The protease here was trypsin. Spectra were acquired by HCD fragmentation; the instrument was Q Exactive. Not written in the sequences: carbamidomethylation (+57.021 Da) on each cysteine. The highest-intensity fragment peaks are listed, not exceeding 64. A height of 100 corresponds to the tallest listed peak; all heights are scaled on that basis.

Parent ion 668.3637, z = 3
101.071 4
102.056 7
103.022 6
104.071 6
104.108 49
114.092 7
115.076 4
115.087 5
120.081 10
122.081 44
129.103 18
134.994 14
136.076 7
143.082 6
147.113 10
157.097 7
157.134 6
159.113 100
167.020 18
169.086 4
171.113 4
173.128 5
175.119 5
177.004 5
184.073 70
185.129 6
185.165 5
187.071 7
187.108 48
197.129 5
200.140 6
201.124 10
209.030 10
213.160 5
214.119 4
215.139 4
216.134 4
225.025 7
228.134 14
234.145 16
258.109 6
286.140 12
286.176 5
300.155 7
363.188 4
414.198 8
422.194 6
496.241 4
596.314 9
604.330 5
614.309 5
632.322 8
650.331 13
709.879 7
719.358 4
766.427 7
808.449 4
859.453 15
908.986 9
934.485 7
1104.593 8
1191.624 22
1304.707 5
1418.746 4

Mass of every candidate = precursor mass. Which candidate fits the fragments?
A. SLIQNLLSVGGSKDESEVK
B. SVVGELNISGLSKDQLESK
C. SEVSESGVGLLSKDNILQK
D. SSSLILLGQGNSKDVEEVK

Best fit: B
Count of matched b and y ions: 2 for A, 17 for B, 1 for C and 1 for D.

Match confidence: secure, 99%
Ion assignments:
- a2, 159.113
- b2, 187.108
- y11, 1191.624
- y1-H2O, 129.103
- y2, 234.145
- y16^2+, 859.453
- int(VGE), 286.140
- y1, 147.113
- y17^2+, 908.986
- y11^2+, 596.314
- y10, 1104.593
- int(GELN), 414.198
- y8, 934.485
- imm. E, 102.056
- y14^2+, 766.427
- y13^2+, 709.879
- int(GEL), 300.155
- y12, 1304.707
- b3, 286.176
- y5, 604.330
- y2-H2O, 216.134
- y6, 719.358
- y13, 1418.746
- y3, 363.188
- imm. Q, 101.071